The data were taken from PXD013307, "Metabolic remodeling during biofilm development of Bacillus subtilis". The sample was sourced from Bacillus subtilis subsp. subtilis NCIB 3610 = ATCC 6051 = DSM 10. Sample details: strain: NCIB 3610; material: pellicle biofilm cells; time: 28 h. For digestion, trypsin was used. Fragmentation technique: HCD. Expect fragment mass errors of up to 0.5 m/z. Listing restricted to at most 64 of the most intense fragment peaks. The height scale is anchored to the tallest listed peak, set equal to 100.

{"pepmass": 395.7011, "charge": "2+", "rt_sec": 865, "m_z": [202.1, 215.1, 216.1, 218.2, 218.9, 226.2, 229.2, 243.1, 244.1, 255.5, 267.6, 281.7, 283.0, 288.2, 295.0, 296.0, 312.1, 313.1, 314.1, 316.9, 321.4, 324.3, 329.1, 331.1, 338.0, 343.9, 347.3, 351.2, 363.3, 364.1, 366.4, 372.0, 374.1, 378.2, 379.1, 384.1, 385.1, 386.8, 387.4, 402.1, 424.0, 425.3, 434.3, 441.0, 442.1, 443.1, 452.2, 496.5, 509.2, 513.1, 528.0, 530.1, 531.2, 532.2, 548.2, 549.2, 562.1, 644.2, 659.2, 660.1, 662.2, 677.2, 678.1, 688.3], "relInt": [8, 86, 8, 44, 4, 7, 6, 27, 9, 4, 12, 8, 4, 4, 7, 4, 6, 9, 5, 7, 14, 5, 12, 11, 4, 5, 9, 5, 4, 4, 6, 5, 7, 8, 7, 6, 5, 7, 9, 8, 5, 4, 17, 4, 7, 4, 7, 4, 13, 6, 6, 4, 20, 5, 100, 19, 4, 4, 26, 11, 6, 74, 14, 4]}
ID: LENSEAK (very high)
Modified residues: none | Formula: C32H55N9O14 | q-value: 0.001 | Taxon: Bacillus subtilis | Precursor neutral mass: 789.388 Da | Order not fixed by the main ion series: none
Annotation:
  218.2 y2
  347.3 y3
  434.3 y4
  548.2 y5
  677.2 y6
  243.1 b2
  644.2 b6
  531.2 y5-NH3
  215.1 a2
  329.1 a3 or y3-H2O
  532.2 y5-NH3 isotope
  549.2 y5 isotope
  678.1 y6 isotope